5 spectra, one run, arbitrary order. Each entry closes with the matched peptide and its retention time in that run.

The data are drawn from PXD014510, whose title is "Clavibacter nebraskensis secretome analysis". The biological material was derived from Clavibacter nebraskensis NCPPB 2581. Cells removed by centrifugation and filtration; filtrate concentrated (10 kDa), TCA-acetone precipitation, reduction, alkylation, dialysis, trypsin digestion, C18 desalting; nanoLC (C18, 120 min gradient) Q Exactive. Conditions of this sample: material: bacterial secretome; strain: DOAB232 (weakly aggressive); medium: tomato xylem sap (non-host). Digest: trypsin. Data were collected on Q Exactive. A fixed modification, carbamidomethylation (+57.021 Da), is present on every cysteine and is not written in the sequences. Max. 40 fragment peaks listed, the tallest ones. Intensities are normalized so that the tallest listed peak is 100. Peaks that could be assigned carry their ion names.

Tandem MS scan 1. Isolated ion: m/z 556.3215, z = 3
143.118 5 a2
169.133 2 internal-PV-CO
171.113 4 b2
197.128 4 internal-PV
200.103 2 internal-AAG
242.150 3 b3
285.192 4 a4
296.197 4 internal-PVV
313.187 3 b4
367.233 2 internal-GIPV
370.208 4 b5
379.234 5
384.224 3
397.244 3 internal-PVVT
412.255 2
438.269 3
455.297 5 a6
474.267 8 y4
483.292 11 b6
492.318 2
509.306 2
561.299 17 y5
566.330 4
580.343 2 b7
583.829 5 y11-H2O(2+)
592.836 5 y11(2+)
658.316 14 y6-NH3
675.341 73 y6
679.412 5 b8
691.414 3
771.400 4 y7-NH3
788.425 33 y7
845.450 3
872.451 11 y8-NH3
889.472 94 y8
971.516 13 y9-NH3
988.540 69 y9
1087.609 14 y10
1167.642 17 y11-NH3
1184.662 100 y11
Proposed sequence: AVAAGIPVVTINSGIER (confidence 0.99)
Elution time: 46.6 minutes

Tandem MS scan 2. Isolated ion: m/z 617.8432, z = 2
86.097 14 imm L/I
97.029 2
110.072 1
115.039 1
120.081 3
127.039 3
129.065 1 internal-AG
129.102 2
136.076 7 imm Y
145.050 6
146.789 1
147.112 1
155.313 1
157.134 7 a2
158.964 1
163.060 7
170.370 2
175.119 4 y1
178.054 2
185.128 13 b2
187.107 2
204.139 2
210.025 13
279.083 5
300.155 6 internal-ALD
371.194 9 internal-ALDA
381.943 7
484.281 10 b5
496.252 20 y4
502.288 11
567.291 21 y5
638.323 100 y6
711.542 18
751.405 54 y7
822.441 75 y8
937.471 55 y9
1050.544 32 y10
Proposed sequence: IALDALAAGTYR (confidence 0.99)
Elution time: 45.1 minutes

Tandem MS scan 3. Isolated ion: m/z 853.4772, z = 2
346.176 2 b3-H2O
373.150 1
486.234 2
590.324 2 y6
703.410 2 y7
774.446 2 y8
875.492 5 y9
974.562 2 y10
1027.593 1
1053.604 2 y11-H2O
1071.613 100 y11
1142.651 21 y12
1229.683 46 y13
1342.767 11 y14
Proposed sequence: YSLLSAPVTALAATATR (confidence 0.99)
Elution time: 57.4 minutes

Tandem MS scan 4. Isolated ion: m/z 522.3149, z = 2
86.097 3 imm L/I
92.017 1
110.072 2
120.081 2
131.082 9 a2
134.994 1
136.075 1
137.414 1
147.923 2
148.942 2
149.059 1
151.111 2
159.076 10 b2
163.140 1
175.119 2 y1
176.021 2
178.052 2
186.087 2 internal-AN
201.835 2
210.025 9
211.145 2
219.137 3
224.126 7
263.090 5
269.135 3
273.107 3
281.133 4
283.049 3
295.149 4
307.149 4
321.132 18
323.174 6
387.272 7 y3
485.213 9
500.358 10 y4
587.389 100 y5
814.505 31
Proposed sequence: SAANLSLLVR (confidence 0.99)
Elution time: 43.0 minutes

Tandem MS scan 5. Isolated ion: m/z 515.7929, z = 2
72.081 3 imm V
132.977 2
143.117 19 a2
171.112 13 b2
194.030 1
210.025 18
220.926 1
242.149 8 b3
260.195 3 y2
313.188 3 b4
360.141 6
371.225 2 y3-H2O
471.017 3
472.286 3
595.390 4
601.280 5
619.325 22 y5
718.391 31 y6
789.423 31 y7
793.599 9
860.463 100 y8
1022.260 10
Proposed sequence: AVAAVTEELK (confidence 0.99)
Elution time: 29.8 minutes